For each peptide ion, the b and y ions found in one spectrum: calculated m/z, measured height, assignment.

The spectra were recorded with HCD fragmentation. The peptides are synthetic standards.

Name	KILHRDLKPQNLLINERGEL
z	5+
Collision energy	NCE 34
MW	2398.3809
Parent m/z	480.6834
m/z (Th) & Abundance & annotation \\
132.102 & 10000 & y1 \\
242.186 & 1029 & b2 \\
261.145 & 315 & y2 \\
324.719 & 267 & b5^2 \\
355.270 & 376 & b3 \\
359.180 & 292 & y6^2 \\
367.901 & 209 & b9^3 \\
382.232 & 1042 & b6^2 \\
438.774 & 1411 & b7^2 \\
448.602 & 1417 & b11^3 \\
474.267 & 2797 & y4 \\
486.296 & 8018 & b12^3 \\
502.822 & 824 & b8^2 \\
523.991 & 1464 & b13^3 \\
551.348 & 1064 & b9^2 \\
603.310 & 3864 & y5 \\
615.378 & 1934 & b10^2 \\
672.399 & 3588 & b11^2 \\
717.353 & 9372 & y6 \\
728.941 & 5021 & b12^2 \\
763.457 & 1127 & b6 \\
785.483 & 2201 & b13^2 \\
830.437 & 1033 & y7 \\
876.541 & 1079 & b7 \\
1004.636 & 438 & b8 \\

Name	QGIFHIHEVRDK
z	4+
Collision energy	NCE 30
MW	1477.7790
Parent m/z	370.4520
m/z (Th) & Abundance & annotation \\
147.113 & 1797 & y1 \\
186.087 & 179 & b2 \\
259.158 & 3259 & y4^2 \\
261.808 & 382 & y6^3 \\
262.140 & 743 & y2 \\
299.171 & 305 & b3 \\
299.503 & 363 & y7^3 \\
323.680 & 394 & y5^2 \\
345.189 & 4087 & y8^3 \\
392.209 & 10000 & y6^2 \\
394.212 & 5596 & y9^3 \\
418.241 & 1376 & y3 \\
431.907 & 329 & y10^3 \\
444.898 & 1273 & b11^3 \\
448.751 & 4175 & y7^2 \\
450.914 & 200 & y11^3 \\
517.281 & 6489 & y8^2 \\
583.299 & 192 & b5 \\
590.815 & 4585 & y9^2 \\
646.352 & 6567 & y5 \\
647.357 & 1947 & y10^2 \\
783.411 & 6787 & y6 \\
896.495 & 3057 & y7 \\

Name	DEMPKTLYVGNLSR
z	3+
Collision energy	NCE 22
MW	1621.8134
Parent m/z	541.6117
m/z (Th) & Abundance & annotation \\
175.119 & 652 & y1 \\
245.077 & 3281 & b2 \\
262.151 & 692 & y2 \\
273.653 & 298 & y5^2 \\
323.188 & 2188 & y6^2 \\
375.235 & 547 & y3 \\
376.117 & 861 & b3 \\
404.719 & 862 & y7^2 \\
489.278 & 1520 & y4 \\
489.734 & 848 & b8^2 \\
539.268 & 933 & b9^2 \\
546.299 & 10000 & y5 \\
624.359 & 5195 & y11^2 \\
645.368 & 2837 & y6 \\
689.879 & 3113 & y12^2 \\
808.431 & 609 & y7 \\
815.397 & 2286 & b7 \\
978.460 & 3242 & b8 \\

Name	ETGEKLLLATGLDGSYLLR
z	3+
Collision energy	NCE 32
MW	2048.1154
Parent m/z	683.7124
m/z (Th) & Abundance & annotation \\
175.119 & 1214 & y1 \\
231.098 & 485 & b2 \\
282.679 & 55 & y4^2 \\
288.119 & 96 & b3 \\
288.203 & 738 & y2 \\
354.706 & 43 & y6^2 \\
386.216 & 62 & b7^2 \\
401.287 & 875 & y3 \\
417.162 & 122 & b4 \\
442.758 & 137 & b8^2 \\
468.761 & 143 & y8^2 \\
478.277 & 99 & b9^2 \\
497.272 & 45 & y9^2 \\
528.800 & 114 & b10^2 \\
545.257 & 151 & b5 \\
547.796 & 136 & y10^2 \\
557.311 & 142 & b11^2 \\
564.350 & 1522 & y4 \\
651.382 & 1401 & y5 \\
658.341 & 560 & b6 \\
671.367 & 56 & b13^2 \\
708.404 & 7715 & y6 \\
771.425 & 1119 & b7 \\
823.431 & 10000 & y7 \\
881.467 & 44 & b17^2 \\
884.509 & 933 & b8 \\
936.515 & 1636 & y8 \\
955.546 & 931 & b9 \\
993.536 & 3162 & y9 \\
1056.594 & 205 & b10 \\
1094.584 & 1342 & y10 \\
1113.615 & 768 & b11 \\
1165.621 & 612 & y11 \\
1278.705 & 78 & y12 \\
1391.789 & 61 & y13 \\

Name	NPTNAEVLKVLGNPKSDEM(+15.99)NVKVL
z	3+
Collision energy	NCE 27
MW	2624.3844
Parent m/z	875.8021
m/z (Th) & Abundance & annotation \\
132.102 & 512 & y1 \\
212.103 & 10000 & b2 \\
231.170 & 2533 & y2 \\
313.151 & 4444 & b3 \\
359.265 & 8364 & y3 \\
427.194 & 2426 & b4 \\
458.334 & 1334 & y4 \\
498.231 & 3218 & b5 \\
590.340 & 741 & b11^2 \\
627.273 & 2417 & b6 \\
638.334 & 2467 & y11^2 \\
723.867 & 1091 & y13^2 \\
726.342 & 2027 & b7 \\
780.409 & 1277 & y14^2 \\
829.943 & 1359 & y15^2 \\
839.426 & 1813 & b8 \\
848.455 & 3252 & y7 \\
893.990 & 1929 & y16^2 \\
950.532 & 2367 & y17^2 \\
967.521 & 1501 & b9 \\
1000.066 & 2636 & y18^2 \\
1027.515 & 1360 & b19^2 \\
1050.514 & 2811 & y9 \\
1064.588 & 2811 & y19^2 \\
1066.589 & 1511 & b10 \\
1084.536 & 3006 & b20^2 \\
1100.106 & 3713 & y20^2 \\
1134.070 & 4931 & b21^2 \\
1157.128 & 5307 & y21^2 \\
1179.673 & 2129 & b11 \\
1207.652 & 4023 & y22^2 \\
1236.695 & 1492 & b12 \\
1275.661 & 1566 & y11 \\
1350.738 & 1287 & b13 \\
1446.726 & 1721 & y13 \\

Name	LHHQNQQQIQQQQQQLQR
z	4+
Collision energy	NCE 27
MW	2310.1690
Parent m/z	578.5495
m/z (Th) & Abundance & annotation \\
175.119 & 1854 & y1 \\
208.634 & 281 & y3^2 \\
251.150 & 545 & b2 \\
303.178 & 2639 & y2 \\
376.528 & 645 & b9^3 \\
379.688 & 893 & b6^2 \\
388.209 & 753 & b3 \\
416.262 & 3340 & y3 \\
419.215 & 1252 & b10^3 \\
443.718 & 1433 & b7^2 \\
461.901 & 1813 & b11^3 \\
504.587 & 1194 & b12^3 \\
507.747 & 10000 & b8^2 \\
544.320 & 5903 & y4 \\
547.273 & 1256 & b13^3 \\
564.289 & 7471 & b9^2 \\
589.959 & 339 & b14^3 \\
628.318 & 8330 & b10^2 \\
630.311 & 548 & b5 \\
632.646 & 493 & b15^3 \\
672.379 & 7773 & y5 \\
692.347 & 4565 & b11^2 \\
756.377 & 2764 & b12^2 \\
758.369 & 442 & b6 \\
800.437 & 4968 & y6 \\
820.406 & 1560 & b13^2 \\
884.435 & 364 & b14^2 \\
886.428 & 859 & b7 \\
928.496 & 1437 & y7 \\
948.465 & 273 & b15^2 \\
1014.486 & 1096 & b8 \\
1056.554 & 656 & y8 \\
1127.570 & 956 & b9 \\

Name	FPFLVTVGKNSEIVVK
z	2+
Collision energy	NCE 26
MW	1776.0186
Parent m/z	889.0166
m/z (Th) & Abundance & annotation \\
147.113 & 2456 & y1 \\
245.128 & 2042 & b2 \\
246.181 & 4673 & y2 \\
345.250 & 2722 & y3 \\
392.197 & 2693 & b3 \\
458.334 & 2233 & y4 \\
505.281 & 3560 & b4 \\
604.349 & 6099 & b5 \\
660.353 & 682 & b12^2 \\
674.408 & 680 & y6 \\
693.422 & 2291 & y13^2 \\
705.397 & 1813 & b6 \\
716.895 & 1888 & b13^2 \\
766.430 & 4846 & b14^2 \\
788.451 & 812 & y7 \\
804.465 & 3215 & b7 \\
815.482 & 4043 & y15^2 \\
815.964 & 5483 & b15^2 \\
916.546 & 797 & y8 \\
973.568 & 10000 & y9 \\
1072.636 & 3691 & y10 \\
1173.684 & 8296 & y11 \\
1272.752 & 3696 & y12 \\
1319.699 & 1870 & b12 \\
1432.783 & 930 & b13 \\
1531.852 & 2065 & b14 \\
1532.905 & 1989 & y14 \\

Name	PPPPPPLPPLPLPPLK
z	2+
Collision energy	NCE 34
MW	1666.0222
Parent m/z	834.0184
m/z (Th) & Abundance & annotation \\
147.113 & 1364 & y1 \\
195.113 & 3091 & b2 \\
260.197 & 550 & y2 \\
292.166 & 584 & b3 \\
357.250 & 1865 & y3 \\
454.302 & 10000 & y4 \\
486.318 & 1481 & y9^2 \\
591.386 & 1161 & y11^2 \\
639.913 & 6548 & y12^2 \\
664.439 & 706 & y6 \\
688.439 & 5190 & y13^2 \\
696.408 & 600 & b7 \\
736.966 & 6230 & y14^2 \\
785.492 & 2395 & y15^2 \\
874.576 & 448 & y8 \\
971.629 & 2074 & y9 \\
1003.598 & 636 & b10 \\
1181.766 & 1768 & y11 \\
1213.734 & 430 & b12 \\
1278.818 & 3674 & y12 \\
1375.871 & 1782 & y13 \\
1472.924 & 1434 & y14 \\

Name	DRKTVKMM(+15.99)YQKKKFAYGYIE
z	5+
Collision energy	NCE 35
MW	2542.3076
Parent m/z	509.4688
m/z (Th) & Abundance & annotation \\
148.060 & 10000 & y1 \\
261.145 & 457 & y2 \\
272.135 & 155 & b2 \\
364.724 & 603 & b6^2 \\
400.230 & 214 & b3 \\
430.245 & 531 & b7^2 \\
501.278 & 374 & b4 \\
503.762 & 378 & b8^2 \\
513.273 & 207 & y12^3 \\
561.313 & 282 & b13^3 \\
585.294 & 309 & b9^2 \\
600.346 & 367 & b5 \\
610.336 & 201 & b14^3 \\
634.015 & 403 & b15^3 \\
649.323 & 210 & b10^2 \\
688.369 & 917 & b16^3 \\
707.376 & 1770 & b17^3 \\
713.371 & 228 & b11^2 \\
715.369 & 388 & y17^3 \\
728.441 & 307 & b6 \\
761.731 & 1654 & b18^3 \\
859.482 & 191 & b7 \\